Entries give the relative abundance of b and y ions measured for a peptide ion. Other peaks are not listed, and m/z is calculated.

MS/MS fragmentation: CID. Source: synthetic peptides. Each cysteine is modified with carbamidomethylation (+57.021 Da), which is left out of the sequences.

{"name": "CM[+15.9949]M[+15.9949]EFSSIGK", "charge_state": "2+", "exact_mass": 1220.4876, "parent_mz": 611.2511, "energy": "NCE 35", "masses": [914.429, 491.282, 638.351, 204.134, 404.250, 767.393, 584.151, 1018.368, 308.073, 317.218, 731.220, 531.236, 457.718, 1075.389, 818.252, 455.109, 905.284, 1061.464, 246.145], "heights": [100, 92, 64, 64, 57, 51, 39, 31, 30, 25, 24, 19, 12, 11, 11, 10, 10, 6, 1], "annotation": ["y(8)", "y(5)", "y(6)", "y(2)", "y(4)", "y(7)", "b(4)", "b(8)", "b(2)", "y(3)", "b(5)", "y(9) 2+", "y(8) 2+", "b(9)", "b(6)", "b(3)", "b(7)", "y(9)", "y(5) 2+"]}

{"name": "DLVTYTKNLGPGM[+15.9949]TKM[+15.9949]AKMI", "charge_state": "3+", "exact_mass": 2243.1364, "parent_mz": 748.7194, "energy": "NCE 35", "masses": [958.986, 927.460, 908.462, 1008.520, 826.930, 712.359, 991.508, 598.795, 570.285, 1048.567, 737.405, 693.345, 776.406, 655.337, 229.118, 935.483, 328.187, 1105.589, 1139.562, 838.453, 429.234, 609.310, 821.440, 1057.028, 553.298, 818.424, 630.335, 985.488, 592.298, 601.824, 411.224, 524.787, 521.758, 391.237, 1196.584, 462.274, 263.142, 1042.509, 493.248, 891.942, 754.377, 468.245, 1309.668, 369.206, 1259.663, 1423.711, 1202.642, 305.159, 1507.746, 1406.698, 1635.841], "heights": [100, 44, 38, 34, 30, 27, 23, 17, 14, 13, 13, 12, 10, 9, 9, 8, 7, 7, 6, 6, 6, 6, 6, 6, 5, 5, 5, 5, 4, 4, 4, 3, 3, 3, 3, 3, 2, 2, 2, 2, 2, 1, 1, 1, 1, 1, 1, 1, 1, 1, 1], "annotation": ["y(17) 2+", "b(17) 2+", "y(16) 2+", "y(18) 2+", "y(15) 2+", "y(13) 2+", "b(18) 2+", "y(11) 2+", "y(10) 2+", "b(9)", "y(6)", "b(6)", "y(14) 2+", "y(12) 2+", "b(2)", "b(8)", "b(3)", "b(10)", "y(10)", "y(7)", "b(4)", "y(5)", "b(7)", "b(19) 2+", "b(10) 2+", "b(15) 2+", "b(12) 2+", "y(8)", "b(5)", "b(11) 2+", "b(7) 2+", "b(9) 2+", "y(9) 2+", "y(3)", "y(11)", "y(4)", "y(2)", "y(9)", "y(8) 2+", "b(16) 2+", "b(14) 2+", "b(8) 2+", "y(12)", "y(6) 2+", "b(12)", "y(13)", "b(11)", "y(5) 2+", "b(14)", "b(13)", "b(15)"]}

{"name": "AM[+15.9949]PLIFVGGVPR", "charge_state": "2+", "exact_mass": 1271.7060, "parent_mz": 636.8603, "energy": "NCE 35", "masses": [1054.641, 527.824, 731.420, 542.301, 1001.549, 844.504, 485.283, 788.438, 272.172, 219.080, 845.459, 429.217, 428.262, 584.352, 689.369, 902.480, 371.240, 601.342, 316.133, 957.588, 1098.602, 479.298, 366.214], "heights": [100, 64, 42, 28, 22, 21, 19, 16, 16, 15, 14, 10, 9, 7, 6, 4, 3, 2, 1, 1, 1, 1, 1], "annotation": ["y(10)", "y(10) 2+", "y(7)", "b(5)", "b(10)", "y(8)", "y(5)", "b(7)", "y(2)", "b(2)", "b(8)", "b(4)", "y(4)", "y(6)", "b(6)", "b(9)", "y(3)", "y(11) 2+", "b(3)", "y(9)", "b(11)", "y(9) 2+", "y(7) 2+"]}

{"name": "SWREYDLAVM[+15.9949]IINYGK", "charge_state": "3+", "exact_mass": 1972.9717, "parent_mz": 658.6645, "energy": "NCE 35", "masses": [594.325, 854.444, 634.292, 690.834, 707.409, 481.241, 477.260, 1021.474, 747.376, 560.775, 511.241, 885.930, 804.398, 914.440, 427.726, 708.366, 953.512, 367.198, 512.778, 1120.542, 837.353, 430.220, 950.437, 569.320, 559.262, 722.326, 850.937, 1024.550, 475.722, 419.180, 1267.578, 354.208, 204.134, 361.666, 241.124, 274.119, 297.666, 1137.634, 280.135, 184.102], "heights": [100, 97, 91, 76, 69, 56, 52, 50, 49, 46, 45, 43, 40, 29, 29, 29, 23, 21, 19, 17, 16, 14, 13, 12, 11, 11, 10, 8, 7, 6, 5, 4, 4, 4, 2, 2, 1, 1, 1, 1], "annotation": ["y(5)", "y(7)", "b(10) 2+", "b(11) 2+", "y(6)", "y(4)", "y(8) 2+", "b(8)", "b(12) 2+", "b(9) 2+", "b(8) 2+", "b(14) 2+", "b(13) 2+", "b(15) 2+", "y(7) 2+", "y(12) 2+", "y(8)", "y(3)", "y(9) 2+", "b(9)", "b(6)", "b(3)", "b(7)", "y(10) 2+", "b(4)", "b(5)", "y(14) 2+", "y(9)", "b(7) 2+", "b(6) 2+", "b(10)", "y(6) 2+", "y(2)", "b(5) 2+", "y(4) 2+", "b(2)", "y(5) 2+", "y(10)", "b(4) 2+", "y(3) 2+"]}

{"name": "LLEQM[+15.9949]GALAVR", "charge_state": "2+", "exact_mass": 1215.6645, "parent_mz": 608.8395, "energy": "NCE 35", "masses": [586.367, 345.224, 458.309, 495.755, 990.504, 733.403, 861.461, 274.187, 872.455, 943.492, 1042.560, 552.298, 631.312, 759.371, 227.175, 431.234, 529.346, 356.218, 484.277, 367.205, 175.119, 688.333, 1103.588, 265.176], "heights": [100, 99, 72, 71, 70, 68, 65, 51, 42, 38, 36, 35, 28, 24, 24, 24, 20, 15, 14, 11, 8, 6, 1, 1], "annotation": ["y(6)", "y(3)", "y(4)", "y(9) 2+", "y(9)", "y(7)", "y(8)", "y(2)", "b(8)", "b(9)", "b(10)", "y(10) 2+", "b(5)", "b(7)", "b(2)", "y(8) 2+", "y(5)", "b(3)", "b(4)", "y(7) 2+", "y(1)", "b(6)", "y(10)", "y(5) 2+"]}

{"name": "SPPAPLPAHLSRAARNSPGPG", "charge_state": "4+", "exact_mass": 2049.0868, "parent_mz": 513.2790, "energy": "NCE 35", "masses": [849.463, 590.324, 491.279, 491.762, 744.395, 185.092, 496.599, 660.350, 660.372, 353.182, 440.569, 591.821, 626.675, 563.319, 566.645, 655.026, 464.248, 535.279, 800.937, 684.342, 884.982, 683.883, 731.409, 282.145, 456.258, 450.235, 575.317, 434.737, 612.846, 695.869, 607.667, 648.365, 173.092, 327.166, 342.675, 328.177, 357.188, 534.294, 414.198, 546.306, 432.579, 408.900, 230.114, 826.417, 378.193, 528.241, 755.379, 982.035, 982.518, 862.471, 933.508, 910.998, 1068.584, 939.508], "heights": [100, 48, 43, 43, 39, 21, 10, 9, 9, 7, 7, 6, 5, 5, 4, 4, 3, 3, 3, 3, 3, 3, 2, 2, 2, 2, 2, 2, 2, 1, 1, 1, 1, 1, 1, 1, 1, 1, 1, 1, 1, 1, 1, 1, 1, 1, 1, 1, 1, 1, 1, 1, 1, 1], "annotation": ["y(17) 2+", "y(18) 3+", "b(10) 2+", "y(10) 2+", "y(15) 2+", "b(2)", "y(15) 3+", "y(13) 2+", "b(7)", "b(4)", "y(13) 3+", "y(12) 2+", "b(19) 3+", "b(6)", "y(17) 3+", "y(20) 3+", "y(14) 3+", "y(11) 2+", "y(16) 2+", "y(7)", "y(18) 2+", "b(14) 2+", "b(8)", "b(3)", "b(14) 3+", "b(5)", "b(17) 3+", "b(9) 2+", "b(12) 2+", "y(14) 2+", "b(18) 3+", "b(13) 2+", "y(2)", "y(4)", "y(7) 2+", "y(10) 3+", "y(11) 3+", "y(16) 3+", "y(5)", "b(16) 3+", "b(13) 3+", "b(12) 3+", "y(3)", "y(9)", "y(8) 2+", "y(6)", "y(8)", "y(20) 2+", "y(10)", "b(17) 2+", "y(19) 2+", "b(18) 2+", "b(11)", "b(19) 2+"]}

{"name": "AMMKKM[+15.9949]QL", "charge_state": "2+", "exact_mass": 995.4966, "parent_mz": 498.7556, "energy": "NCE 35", "masses": [397.717, 794.426, 663.386, 463.237, 433.208, 203.085, 535.291, 260.160, 407.196, 737.351, 590.315, 334.125, 332.197, 462.220, 369.179, 865.409, 925.467, 268.149], "heights": [100, 61, 48, 40, 31, 29, 28, 15, 14, 12, 11, 7, 4, 3, 2, 1, 1, 1], "annotation": ["y(6) 2+", "y(6)", "y(5)", "y(7) 2+", "b(7) 2+", "b(2)", "y(4)", "y(2)", "y(3)", "b(6)", "b(5)", "b(3)", "y(5) 2+", "b(4)", "b(6) 2+", "b(7)", "y(7)", "y(4) 2+"]}

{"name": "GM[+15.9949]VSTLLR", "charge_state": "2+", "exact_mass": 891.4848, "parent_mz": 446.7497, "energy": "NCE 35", "masses": [589.367, 688.435, 205.064, 304.133, 502.335, 391.165, 288.203, 401.287, 175.119, 718.380, 605.296, 418.239, 492.212, 344.721, 295.187], "heights": [100, 88, 57, 42, 22, 16, 13, 11, 9, 7, 6, 5, 3, 1, 1], "annotation": ["y(5)", "y(6)", "b(2)", "b(3)", "y(4)", "b(4)", "y(2)", "y(3)", "y(1)", "b(7)", "b(6)", "y(7) 2+", "b(5)", "y(6) 2+", "y(5) 2+"]}

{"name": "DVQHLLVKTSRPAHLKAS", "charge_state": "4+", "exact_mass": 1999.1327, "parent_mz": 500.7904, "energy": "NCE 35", "masses": [596.020, 469.953, 534.301, 608.692, 598.349, 482.612, 632.371, 555.325, 626.362, 647.883, 704.425, 215.103, 760.967, 706.388, 805.457, 565.993, 399.235, 848.486, 561.319, 426.582, 593.304, 432.258, 791.944, 528.299, 480.220, 483.778, 639.370, 305.182, 507.647, 362.211, 418.266, 177.087, 723.415, 343.161, 356.537, 440.262, 353.698, 403.232, 829.497, 209.459, 458.933, 322.854, 311.855, 278.166, 374.549, 966.548, 933.552, 297.156, 1067.596, 293.843, 153.095, 1034.599, 879.516, 912.534], "heights": [100, 84, 80, 59, 57, 52, 51, 36, 30, 28, 26, 24, 24, 24, 24, 22, 22, 20, 19, 19, 15, 14, 14, 13, 13, 13, 11, 9, 8, 7, 7, 6, 5, 5, 5, 4, 4, 2, 2, 2, 1, 1, 1, 1, 1, 1, 1, 1, 1, 1, 1, 1, 1, 1], "annotation": ["y(16) 3+", "y(13) 3+", "y(10) 2+", "b(16) 3+", "y(11) 2+", "b(13) 3+", "b(17) 3+", "y(5)", "y(6)", "y(12) 2+", "y(13) 2+", "b(2)", "y(14) 2+", "b(6)", "b(7)", "b(15) 3+", "y(11) 3+", "b(15) 2+", "b(10) 2+", "b(11) 3+", "b(5)", "y(12) 3+", "b(14) 2+", "b(14) 3+", "b(4)", "y(9) 2+", "b(11) 2+", "y(3)", "y(14) 3+", "y(7) 2+", "y(4)", "y(2)", "y(7)", "b(3)", "y(10) 3+", "y(8) 2+", "b(6) 2+", "b(7) 2+", "y(15) 2+", "y(6) 3+", "b(12) 3+", "y(9) 3+", "b(8) 3+", "y(5) 2+", "b(10) 3+", "y(9)", "b(8)", "b(5) 2+", "y(10)", "y(8) 3+", "y(3) 2+", "b(9)", "y(8)", "b(16) 2+"]}

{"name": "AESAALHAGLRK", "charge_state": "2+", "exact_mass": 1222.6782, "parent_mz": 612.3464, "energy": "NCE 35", "masses": [681.415, 512.307, 544.357, 794.500, 473.319, 539.294, 680.336, 865.537, 751.373, 341.211, 416.298, 1023.606, 468.791, 433.272, 430.193, 576.828, 1077.580, 921.479, 543.277, 288.119, 201.087, 936.574, 808.395, 303.214, 397.753, 359.156, 404.701, 1152.648, 376.190], "heights": [100, 88, 54, 43, 34, 31, 26, 23, 20, 17, 15, 13, 11, 11, 10, 9, 8, 7, 7, 6, 6, 6, 6, 5, 4, 3, 3, 1, 1], "annotation": ["y(6)", "y(10) 2+", "y(5)", "y(7)", "y(4)", "b(11) 2+", "b(7)", "y(8)", "b(8)", "y(6) 2+", "y(3)", "y(10)", "y(9) 2+", "y(8) 2+", "b(5)", "y(11) 2+", "b(11)", "b(10)", "b(6)", "b(3)", "b(2)", "y(9)", "b(9)", "y(2)", "y(7) 2+", "b(4)", "b(9) 2+", "y(11)", "b(8) 2+"]}